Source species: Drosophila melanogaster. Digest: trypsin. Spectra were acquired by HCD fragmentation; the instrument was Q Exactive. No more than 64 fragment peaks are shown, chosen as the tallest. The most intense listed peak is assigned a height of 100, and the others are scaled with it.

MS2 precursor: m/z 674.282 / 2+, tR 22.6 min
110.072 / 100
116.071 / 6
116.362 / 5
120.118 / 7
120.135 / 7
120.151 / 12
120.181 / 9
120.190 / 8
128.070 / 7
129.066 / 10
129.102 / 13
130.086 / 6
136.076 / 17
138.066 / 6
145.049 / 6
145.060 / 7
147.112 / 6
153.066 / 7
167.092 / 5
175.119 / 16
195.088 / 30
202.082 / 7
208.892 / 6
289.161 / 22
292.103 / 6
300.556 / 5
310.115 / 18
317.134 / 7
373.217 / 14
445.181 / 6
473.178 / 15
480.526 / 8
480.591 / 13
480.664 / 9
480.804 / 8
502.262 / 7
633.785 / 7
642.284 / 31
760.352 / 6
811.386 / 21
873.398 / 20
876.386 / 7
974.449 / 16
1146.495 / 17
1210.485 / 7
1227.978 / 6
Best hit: HGDYPM[+15.9949]EEPTR (fairly high)
Formula: C56H82N16O21S
Theoretical neutral mass: 1346.5561 Da
Explained intensity: 46%
Source protein: Serine/threonine-protein kinase PITSLRE (Pitslre, Q9VPC0)
Observed mass: 1346.549 Da
Interpreted peaks: 110.072: immonium H, 136.076: immonium Y, 167.092: a2, 175.119: y1, 195.088: b2, 292.103: b3-18, 310.115: b3, 373.217: y3, 445.181: a4, 473.178: b4, 502.262: y4, 642.284: parent-64(2+)